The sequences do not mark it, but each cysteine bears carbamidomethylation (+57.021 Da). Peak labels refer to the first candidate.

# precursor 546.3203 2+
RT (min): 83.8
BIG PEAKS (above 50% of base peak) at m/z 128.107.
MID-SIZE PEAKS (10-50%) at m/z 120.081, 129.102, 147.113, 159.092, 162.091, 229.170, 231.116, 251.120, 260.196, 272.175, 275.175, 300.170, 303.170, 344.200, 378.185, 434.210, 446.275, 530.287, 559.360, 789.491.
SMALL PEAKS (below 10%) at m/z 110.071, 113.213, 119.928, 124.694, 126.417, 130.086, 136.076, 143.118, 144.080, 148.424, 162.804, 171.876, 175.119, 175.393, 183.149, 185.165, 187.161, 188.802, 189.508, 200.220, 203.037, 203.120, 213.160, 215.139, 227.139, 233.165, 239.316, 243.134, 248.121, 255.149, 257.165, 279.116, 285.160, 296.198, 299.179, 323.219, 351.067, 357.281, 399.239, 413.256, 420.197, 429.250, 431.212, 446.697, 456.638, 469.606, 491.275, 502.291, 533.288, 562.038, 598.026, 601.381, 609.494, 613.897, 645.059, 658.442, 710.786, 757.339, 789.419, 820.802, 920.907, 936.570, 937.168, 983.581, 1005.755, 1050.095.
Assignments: y1 147.113 | y2 260.196 | y3 446.275 | y4 559.360 | b2 303.170 | b3 434.210 | y1-H2O 129.102 | y1-NH3 130.086 | y3-NH3 429.250 | b2-H2O 285.160 | a1 128.107 | a2 275.175 | internal VL-CO 185.165 | internal MV-CO 203.120 | internal VL 213.160 | internal MV 231.116 | internal FM-CO 251.120 | internal LW-CO 272.175 | internal FM 279.116 | internal LW 300.170 | internal MVL 344.200 | internal FMV 378.185 | internal VLW 399.239 | internal LWL 413.256 | immonium F 120.081 | immonium W 159.092
Peptide candidates:
- [Acetyl]-LFMVLWLK, 99%
PTMs: acetylation on the N-terminus | Monoisotopic mass: 1090.6249 Da | Error: +1.0 ppm | Intensity explained: 66% | Cleavages seen: 6 of 7 | Protein: Chloride intracellular channel protein 1 (CLIC1, O00299) | Taxon: Homo sapiens | Neutral mass: 1090.626 Da | Stretches of unproven order: L1-F2

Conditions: The specimen is from Homo sapiens. Sample conditions: clinical group: histologically normal; time: adult; material: adrenal gland; extract: SDS-PAGE gel protein fractionation; method: gel fractionation, LTQ Orbitrap Elite; fraction: 18. Enzyme used for proteolysis: trypsin. Fragmentation = HCD.